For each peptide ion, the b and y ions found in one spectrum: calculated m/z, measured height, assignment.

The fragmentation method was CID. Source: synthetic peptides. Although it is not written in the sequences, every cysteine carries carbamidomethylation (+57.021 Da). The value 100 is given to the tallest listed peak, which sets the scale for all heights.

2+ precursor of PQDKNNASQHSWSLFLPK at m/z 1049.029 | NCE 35
* (341.146,5) [b3]
* (357.250,4) [y3]
* (469.241,4) [b4]
* (504.318,5) [y4]
* (583.283,2) [b5]
* (604.276,2) [b11++]
* (617.402,4) [y5]
* (621.835,4) [y10++]
* (665.351,2) [y11++]
* (697.326,7) [b6]
* (700.870,4) [y12++]
* (704.434,9) [y6]
* (740.832,4) [b13++]
* (768.363,5) [b7]
* (797.374,5) [b14++]
* (814.913,9) [y14++]
* (855.396,5) [b8]
* (870.908,33) [b15++]
* (878.960,18) [y15++]
* (890.513,7) [y7]
* (927.450,100) [b16++]
* (936.474,16) [y16++]
* (975.977,30) [b17++]
* (977.545,19) [y8]
* (983.454,21) [b9]
* (1000.503,16) [y17++]
* (1114.604,14) [y9]
* (1120.513,14) [b10]
* (1207.545,5) [b11]
* (1242.663,4) [y10]
* (1329.695,11) [y11]
* (1393.624,5) [b12]
* (1400.732,11) [y12]
* (1480.656,5) [b13]
* (1514.775,7) [y13]
* (1593.740,5) [b14]
* (1628.818,12) [y14]
* (1740.809,9) [b15]
* (1853.893,14) [b16]
* (1871.940,2) [y16]

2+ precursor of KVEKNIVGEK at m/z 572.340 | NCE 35
* (228.171,15) [b2]
* (276.155,8) [y2]
* (357.213,2) [b3]
* (458.759,66) [y8++]
* (499.287,2) [b9++]
* (508.293,1) [y9++]
* (545.329,4) [y5]
* (811.504,5) [b7]
* (868.525,16) [b8]
* (916.510,100) [y8]
* (997.568,17) [b9]
* (1015.578,5) [y9]

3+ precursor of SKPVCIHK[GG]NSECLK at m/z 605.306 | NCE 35
* (216.134,9) [b2]
* (420.228,1) [y3]
* (496.745,2) [y7++]
* (565.275,1) [y8++]
* (589.809,1) [b9++]
* (701.832,4) [y10++]
* (750.345,1) [y6]
* (751.366,3) [y11++]
* (799.893,100) [y12++]
* (834.403,1) [b13++]

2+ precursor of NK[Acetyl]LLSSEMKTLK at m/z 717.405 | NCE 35
* (260.197,6) [y2]
* (285.156,67) [b2]
* (343.198,3) [b6++]
* (361.245,10) [y3]
* (375.215,2) [y6++]
* (398.240,54) [b3]
* (407.719,2) [b7++]
* (418.731,2) [y7++]
* (473.239,18) [b8++]
* (489.340,9) [y4]
* (511.324,21) [b4]
* (518.789,5) [y9++]
* (537.287,9) [b9++]
* (575.331,11) [y10++]
* (587.810,12) [b10++]
* (598.356,7) [b5]
* (620.380,13) [y5]
* (644.352,5) [b11++]
* (660.384,31) [y11++]
* (685.388,50) [b6]
* (749.423,9) [y6]
* (814.430,5) [b7]
* (836.455,30) [y7]
* (923.487,100) [y8]
* (945.471,6) [b8]
* (1036.571,97) [y9]
* (1073.566,11) [b9]
* (1149.655,90) [y10]
* (1174.614,16) [b10]
* (1287.698,30) [b11]

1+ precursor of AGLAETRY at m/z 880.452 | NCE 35
* (338.182,6) [y2]
* (439.230,100) [y3]
* (442.230,6) [b5]
* (543.277,6) [b6]
* (568.273,6) [y4]
* (639.310,8) [y5]
* (699.378,94) [b7]
* (752.394,11) [y6]
* (809.415,3) [y7]

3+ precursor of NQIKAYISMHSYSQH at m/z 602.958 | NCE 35
* (243.109,24) [b2]
* (267.619,5) [y4++]
* (284.135,6) [y2]
* (311.135,2) [y5++]
* (356.193,21) [b3]
* (359.698,2) [b6++]
* (371.167,12) [y3]
* (379.664,23) [y6++]
* (416.240,5) [b7++]
* (445.185,13) [y7++]
* (459.756,4) [b8++]
* (484.288,5) [b4]
* (488.701,23) [y8++]
* (525.276,6) [b9++]
* (534.231,23) [y4]
* (545.243,20) [y9++]
* (555.325,12) [b5]
* (593.805,26) [b10++]
* (621.263,49) [y5]
* (626.774,20) [y10++]
* (637.322,20) [b11++]
* (662.293,48) [y11++]
* (718.388,27) [b6]
* (726.340,89) [y12++]
* (758.322,39) [y6]
* (762.369,21) [b13++]
* (782.882,100) [y13++]
* (826.398,79) [b14++]
* (831.472,13) [b7]
* (846.912,6) [y14++]
* (889.362,20) [y7]
* (918.504,11) [b8]
* (976.394,11) [y8]
* (1049.545,43) [b9]
* (1089.478,2) [y9]
* (1186.604,1) [b10]
* (1252.542,1) [y10]
* (1323.579,1) [y11]

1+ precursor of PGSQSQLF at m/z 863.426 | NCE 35
* (370.172,34) [b4]
* (407.229,2) [y3]
* (457.204,15) [b5]
* (585.263,29) [b6]
* (622.320,1) [y5]
* (698.347,100) [b7]
* (709.352,3) [y6]